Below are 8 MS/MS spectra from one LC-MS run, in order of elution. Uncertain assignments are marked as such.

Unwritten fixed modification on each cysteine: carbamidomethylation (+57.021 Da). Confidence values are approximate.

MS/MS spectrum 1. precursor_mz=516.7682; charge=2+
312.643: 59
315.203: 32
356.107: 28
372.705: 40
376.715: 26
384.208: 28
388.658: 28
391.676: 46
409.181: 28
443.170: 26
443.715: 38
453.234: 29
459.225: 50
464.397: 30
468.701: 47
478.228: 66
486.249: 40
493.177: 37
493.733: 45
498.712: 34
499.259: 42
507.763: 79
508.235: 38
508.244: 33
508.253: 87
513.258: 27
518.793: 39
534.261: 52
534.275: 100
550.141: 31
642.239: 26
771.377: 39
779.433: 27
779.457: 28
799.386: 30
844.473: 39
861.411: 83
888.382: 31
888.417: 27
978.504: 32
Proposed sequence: RYVDHQSK
How sure: 40%
Precursor neutral mass: 1031.522 Da
Peak identities:
391.676 → b6-NH3++
443.715 → b7++
499.259 → y4
507.763 → parent-H2O++
508.253 → parent-NH3++
534.261 → b4
799.386 → b6

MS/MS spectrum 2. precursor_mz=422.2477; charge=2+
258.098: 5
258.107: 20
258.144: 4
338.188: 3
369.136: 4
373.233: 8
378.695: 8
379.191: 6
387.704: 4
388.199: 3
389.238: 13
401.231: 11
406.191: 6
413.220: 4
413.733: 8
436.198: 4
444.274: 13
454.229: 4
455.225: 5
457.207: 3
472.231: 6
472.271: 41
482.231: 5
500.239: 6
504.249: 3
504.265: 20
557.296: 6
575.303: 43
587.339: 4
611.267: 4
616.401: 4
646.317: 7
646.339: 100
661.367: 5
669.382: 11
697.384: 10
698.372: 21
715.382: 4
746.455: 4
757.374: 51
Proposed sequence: unassigned
Precursor neutral mass: 842.481 Da

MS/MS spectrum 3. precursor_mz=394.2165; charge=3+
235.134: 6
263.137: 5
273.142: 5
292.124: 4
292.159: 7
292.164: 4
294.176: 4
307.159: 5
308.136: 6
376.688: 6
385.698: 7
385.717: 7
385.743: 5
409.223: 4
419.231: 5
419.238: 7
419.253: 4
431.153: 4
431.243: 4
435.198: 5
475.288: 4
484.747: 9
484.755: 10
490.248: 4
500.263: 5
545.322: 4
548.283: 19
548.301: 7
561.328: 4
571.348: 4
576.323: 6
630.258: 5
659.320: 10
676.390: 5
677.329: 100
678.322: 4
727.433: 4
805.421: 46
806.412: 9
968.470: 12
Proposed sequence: IVYKEEMLR
How sure: 90%
Monoisotopic mass: 1179.6322 Da | From protein: Aspartate carbamoyltransferase regulatory chain (pyrI, A0ABY6HV22) | Protein positions: 154-162 | Precursor neutral mass: 1179.628 Da
Peak identities:
263.137 → int(VY)
292.164 → int(YK)
419.238 → y3
484.747 → y7++
548.283 → y4
659.320 → y5-H2O
677.329 → y5
805.421 → y6
968.470 → y7

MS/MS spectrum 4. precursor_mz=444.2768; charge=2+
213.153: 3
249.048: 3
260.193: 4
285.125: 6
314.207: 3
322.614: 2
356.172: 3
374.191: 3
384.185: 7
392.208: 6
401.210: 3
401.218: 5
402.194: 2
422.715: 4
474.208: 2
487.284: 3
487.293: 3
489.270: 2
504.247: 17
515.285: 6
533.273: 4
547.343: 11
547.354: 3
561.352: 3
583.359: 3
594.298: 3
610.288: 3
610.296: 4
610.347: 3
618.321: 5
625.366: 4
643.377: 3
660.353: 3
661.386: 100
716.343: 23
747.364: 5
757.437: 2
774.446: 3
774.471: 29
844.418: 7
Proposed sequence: LINSTVIK
How sure: 70%
Precursor neutral mass: 886.539 Da
Peak identities:
260.193 → y2
314.207 → int(TVI)
547.343 → y5
610.347 → b6-H2O
643.377 → y6-H2O
661.386 → y6
757.437 → y7-NH3
774.471 → y7

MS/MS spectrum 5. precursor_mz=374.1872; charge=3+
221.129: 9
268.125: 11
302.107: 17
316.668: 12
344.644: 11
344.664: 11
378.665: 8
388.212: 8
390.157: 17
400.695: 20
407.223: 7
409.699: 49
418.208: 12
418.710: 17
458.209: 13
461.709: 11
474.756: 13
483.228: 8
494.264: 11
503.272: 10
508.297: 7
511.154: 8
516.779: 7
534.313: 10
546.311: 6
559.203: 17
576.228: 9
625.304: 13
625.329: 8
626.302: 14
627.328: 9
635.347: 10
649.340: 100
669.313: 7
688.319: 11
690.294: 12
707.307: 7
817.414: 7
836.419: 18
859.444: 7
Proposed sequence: DGLWDHHLK
How sure: 85%
Monoisotopic mass: 1119.5461 Da | From protein: Ferritin-like diiron domain-containing protein (NEF87_001683, A0ABY6HPF2) | Protein positions: 150-158 | Precursor neutral mass: 1119.540 Da
Peak identities:
268.125 → b3-H2O
409.699 → y6-NH3++
418.208 → y6++
474.756 → y7++
494.264 → y8-H2O++
503.272 → y8++
534.313 → y4
576.228 → int(WDHH)
649.340 → y5
817.414 → y6-H2O

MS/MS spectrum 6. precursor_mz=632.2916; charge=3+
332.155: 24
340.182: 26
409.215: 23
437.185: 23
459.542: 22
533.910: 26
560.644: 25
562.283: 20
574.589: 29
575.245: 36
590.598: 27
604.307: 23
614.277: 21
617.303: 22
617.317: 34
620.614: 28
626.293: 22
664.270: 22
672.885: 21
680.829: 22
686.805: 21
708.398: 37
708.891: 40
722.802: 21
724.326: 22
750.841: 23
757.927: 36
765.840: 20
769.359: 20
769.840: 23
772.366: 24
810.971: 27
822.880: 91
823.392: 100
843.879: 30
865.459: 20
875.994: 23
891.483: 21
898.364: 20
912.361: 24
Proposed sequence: unidentified
Precursor neutral mass: 1893.853 Da

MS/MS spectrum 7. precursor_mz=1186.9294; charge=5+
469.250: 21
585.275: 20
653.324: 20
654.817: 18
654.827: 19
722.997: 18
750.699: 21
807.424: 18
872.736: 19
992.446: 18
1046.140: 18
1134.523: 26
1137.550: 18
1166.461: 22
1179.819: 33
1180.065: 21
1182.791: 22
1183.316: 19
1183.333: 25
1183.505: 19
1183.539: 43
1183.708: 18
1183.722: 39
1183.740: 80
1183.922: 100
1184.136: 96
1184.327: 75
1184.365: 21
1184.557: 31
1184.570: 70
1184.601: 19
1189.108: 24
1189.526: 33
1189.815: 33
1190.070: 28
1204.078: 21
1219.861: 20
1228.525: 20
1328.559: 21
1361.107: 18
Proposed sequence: not identified
Precursor neutral mass: 5929.611 Da

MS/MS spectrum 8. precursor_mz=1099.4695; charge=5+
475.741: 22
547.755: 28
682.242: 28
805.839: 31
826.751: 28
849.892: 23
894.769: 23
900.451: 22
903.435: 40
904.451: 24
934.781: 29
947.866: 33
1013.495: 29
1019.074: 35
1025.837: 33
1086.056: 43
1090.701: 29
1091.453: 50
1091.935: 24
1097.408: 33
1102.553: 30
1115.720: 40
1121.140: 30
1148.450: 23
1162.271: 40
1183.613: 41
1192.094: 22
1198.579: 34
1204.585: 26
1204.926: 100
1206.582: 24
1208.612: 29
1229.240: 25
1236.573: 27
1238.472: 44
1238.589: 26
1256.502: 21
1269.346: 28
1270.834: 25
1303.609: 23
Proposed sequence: none found
Precursor neutral mass: 5492.311 Da

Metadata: The sample analysed here came from Candidatus Lokiarchaeum ossiferum. Recorded for this sample: material: formaldehyde-crosslinked cell lysate; treatment: anti-Lokiactin antibody pull-down; extract: immunoprecipitation, on-bead digest. The digest was prepared with trypsin. The measurements were made on timsTOF HT.